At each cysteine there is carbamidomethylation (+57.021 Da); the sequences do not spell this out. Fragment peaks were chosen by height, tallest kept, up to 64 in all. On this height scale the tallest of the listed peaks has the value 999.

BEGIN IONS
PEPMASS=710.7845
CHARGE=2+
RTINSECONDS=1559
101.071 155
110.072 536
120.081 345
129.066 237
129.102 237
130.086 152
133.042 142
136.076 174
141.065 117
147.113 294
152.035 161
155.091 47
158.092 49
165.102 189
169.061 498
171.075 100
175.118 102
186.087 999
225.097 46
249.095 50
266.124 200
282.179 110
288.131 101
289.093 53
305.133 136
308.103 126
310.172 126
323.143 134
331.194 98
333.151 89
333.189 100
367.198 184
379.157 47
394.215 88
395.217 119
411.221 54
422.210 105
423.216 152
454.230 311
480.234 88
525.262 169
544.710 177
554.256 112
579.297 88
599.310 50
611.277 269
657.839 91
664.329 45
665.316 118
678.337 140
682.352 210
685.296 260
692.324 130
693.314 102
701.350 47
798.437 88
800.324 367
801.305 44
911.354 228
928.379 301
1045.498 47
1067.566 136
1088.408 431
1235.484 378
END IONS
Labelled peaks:
147.11  y1
310.17  y2
367.20  y3
454.23  y4
525.26  y5
685.30  y6
800.32  y7
928.38  y8
1088.41  y9
544.71  y9(2+)
1235.48  y10
186.09  b2
333.15  b3
129.10  y1-H2O
130.09  y1-NH3
911.35  y8-NH3
169.06  b2-NH3
158.09  a2
289.09  internal CQ
308.10  internal FC
101.07  Q immonium
120.08  F immonium
133.04  C(cam) immonium
136.08  Y immonium
Leading candidate: GQFCQDCASGYK (confident, 99%)
Modified residues: only the fixed ones | Theoretical neutral mass: 1419.5547 Da | Mass error: -0.2 ppm | Share of listed intensity explained: 56% | Backbone bonds with an ion: 10 of 11 | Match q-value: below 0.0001 | From protein: Laminin subunit gamma-2 (LAMC2, Q13753) | Location: 390-401 | Residues the ladder does not order: G1-Q2

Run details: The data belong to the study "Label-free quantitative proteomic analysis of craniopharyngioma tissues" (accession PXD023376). The sample analysed here came from Homo sapiens. Conditions of this sample: material: tumor tissue; clinical group: adamantinomatous craniopharyngioma. The proteins were cleaved with trypsin. Spectra were recorded on Q Exactive Plus using HCD fragmentation.